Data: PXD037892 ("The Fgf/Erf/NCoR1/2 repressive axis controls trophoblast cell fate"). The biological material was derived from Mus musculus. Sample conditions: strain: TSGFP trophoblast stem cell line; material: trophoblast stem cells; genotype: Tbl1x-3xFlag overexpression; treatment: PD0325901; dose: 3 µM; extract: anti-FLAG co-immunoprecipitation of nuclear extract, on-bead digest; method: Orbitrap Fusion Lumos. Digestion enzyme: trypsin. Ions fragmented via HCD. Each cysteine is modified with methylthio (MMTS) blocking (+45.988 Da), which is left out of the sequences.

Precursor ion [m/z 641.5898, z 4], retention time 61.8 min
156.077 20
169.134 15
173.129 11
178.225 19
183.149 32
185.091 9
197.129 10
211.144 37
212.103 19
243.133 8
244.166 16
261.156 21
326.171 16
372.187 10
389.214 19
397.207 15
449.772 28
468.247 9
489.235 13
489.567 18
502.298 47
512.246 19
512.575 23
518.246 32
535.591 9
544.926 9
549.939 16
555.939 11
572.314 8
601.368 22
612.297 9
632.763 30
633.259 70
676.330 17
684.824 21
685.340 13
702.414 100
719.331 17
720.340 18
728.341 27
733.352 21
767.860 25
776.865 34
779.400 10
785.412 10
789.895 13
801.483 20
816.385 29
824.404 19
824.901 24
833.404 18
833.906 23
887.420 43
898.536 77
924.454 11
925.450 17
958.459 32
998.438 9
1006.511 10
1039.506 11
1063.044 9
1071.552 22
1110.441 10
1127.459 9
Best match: IPPNPSVHTHQQQNSPVTVIQNK
Confidence: 0.90
PTMs: none
Molecular formula: C111H179N35O35
Theoretical neutral mass: 2562.3303 Da
Mass error: -0.1 ppm
Explained intensity: 40%
Bonds covered: 10 of 22
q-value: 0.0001
Order not shown by the fragments: I1-P2, P3-N4, P5-N14, N22-K23
Labelled peaks: 261.156 -> y2; 389.214 -> y3; 502.298 -> y4; 601.368 -> y5; 702.414 -> y6; 801.483 -> y7; 898.536 -> y8; 449.772 -> y8^2; 1071.552 -> y19^2; 211.144 -> b2; 789.895 -> b14^2; 833.404 -> b15^2; 555.939 -> b15^3; 372.187 -> y3-17; 1063.044 -> y19-17^2; 824.404 -> b15-18^2; 824.901 -> b15-17^2; 183.149 -> a2; 833.906 -> b15^2 M+1